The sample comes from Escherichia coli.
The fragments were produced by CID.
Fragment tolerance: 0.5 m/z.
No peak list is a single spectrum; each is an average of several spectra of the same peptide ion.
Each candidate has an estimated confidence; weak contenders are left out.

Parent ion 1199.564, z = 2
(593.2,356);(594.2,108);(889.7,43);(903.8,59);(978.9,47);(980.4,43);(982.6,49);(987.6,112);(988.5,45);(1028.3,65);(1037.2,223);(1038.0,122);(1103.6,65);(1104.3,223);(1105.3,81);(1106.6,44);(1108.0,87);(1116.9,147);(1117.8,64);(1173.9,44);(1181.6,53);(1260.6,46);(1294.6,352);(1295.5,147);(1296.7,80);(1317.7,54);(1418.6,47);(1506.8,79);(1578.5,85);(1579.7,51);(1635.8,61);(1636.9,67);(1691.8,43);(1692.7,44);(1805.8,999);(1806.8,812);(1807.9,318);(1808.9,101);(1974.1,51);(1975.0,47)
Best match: LGPYEFIC(+57.02)TGRPDEGIPAVC(+57.02)F
Confidence: 99%
Other contenders: none
Chemical formula: C108H160N26O32S2 | Matched intensity: 78% | Residues whose order the peaks leave open: L1-F6, P12-D13, G15-I16, P17-A18
Fragment annotation:
y5: 593.2
y10: 1104.3
y11: 1260.6
y12: 1317.7
y13: 1418.6
y14: 1578.5
y15: 1691.8
b8: 980.4
b11: 1294.6
b13: 1506.8
b14: 1635.8
b16: 1805.8
b18: 1974.1
b18²⁺: 987.6
b19²⁺: 1037.2
b20²⁺: 1116.9
b20-H2O²⁺: 1108.0
y5 M+1: 594.2
y10 M+1: 1105.3
b11 M+1: 1295.5
y14 M+1: 1579.7
b14 M+1: 1636.9
b16 M+1: 1806.8
b18 M+1: 1975.0